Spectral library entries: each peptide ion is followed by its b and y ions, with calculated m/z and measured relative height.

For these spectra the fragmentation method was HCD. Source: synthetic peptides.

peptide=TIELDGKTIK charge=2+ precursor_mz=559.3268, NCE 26
971.541|5% [b9]
903.515|100% [y8]
774.472|29% [y7]
757.409|5% [b7]
661.388|23% [y6]
572.293|3% [b5]
546.361|11% [y5]
508.803|12% [y9++]
457.266|5% [b4]
452.261|37% [y8++]
361.245|4% [y3]
344.182|21% [b3]
260.197|3% [y2]
215.139|57% [b2]
147.113|21% [y1]

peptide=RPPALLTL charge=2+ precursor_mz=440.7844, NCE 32
749.467|26% [b7]
648.419|94% [b6]
535.335|100% [b5]
422.251|25% [b4]
375.237|8% [b7++]
324.713|5% [b6++]
268.171|1% [b5++]
254.161|3% [b2]
233.150|54% [y2]
132.102|34% [y1]

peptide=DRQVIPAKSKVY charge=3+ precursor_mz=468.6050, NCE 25
792.461|57% [y7]
780.436|4% [b7]
695.409|6% [y6]
624.372|8% [y5]
612.346|55% [b5]
611.867|19% [b11++]
562.333|12% [b10++]
499.262|100% [b4]
498.285|2% [b9++]
496.277|7% [y4]
409.245|2% [y3]
400.194|14% [b3]
396.734|69% [y7++]
355.203|3% [b6++]
312.689|2% [y5++]
306.677|5% [b5++]
281.150|3% [y2]
250.135|4% [b4++]
182.081|24% [y1]

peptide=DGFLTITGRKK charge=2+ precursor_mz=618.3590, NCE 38
1089.605|3% [b10]
916.594|36% [y8]
803.510|100% [y7]
702.462|62% [y6]
589.378|65% [y5]
534.256|10% [b5]
488.330|16% [y4]
458.801|4% [y8++]
402.259|5% [y7++]
351.735|5% [y6++]
320.124|56% [b3]
275.208|9% [y2]
173.056|8% [b2]
147.113|34% [y1]

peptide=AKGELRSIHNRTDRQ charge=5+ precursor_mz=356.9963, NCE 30
563.789|15% [y9++]
527.945|100% [y13+++]
520.273|6% [y8++]
519.252|10% [y4]
508.938|23% [y12+++]
465.924|82% [y11+++]
463.731|48% [y7++]
428.229|9% [y10+++]
418.204|6% [y3]
395.202|57% [y6++]
386.203|3% [b4]
376.195|2% [y9+++]
371.714|2% [b7++]
338.180|5% [y5++]
328.198|2% [b6++]
309.490|18% [y7+++]
303.178|24% [y2]
200.139|4% [b2]
147.076|2% [y1]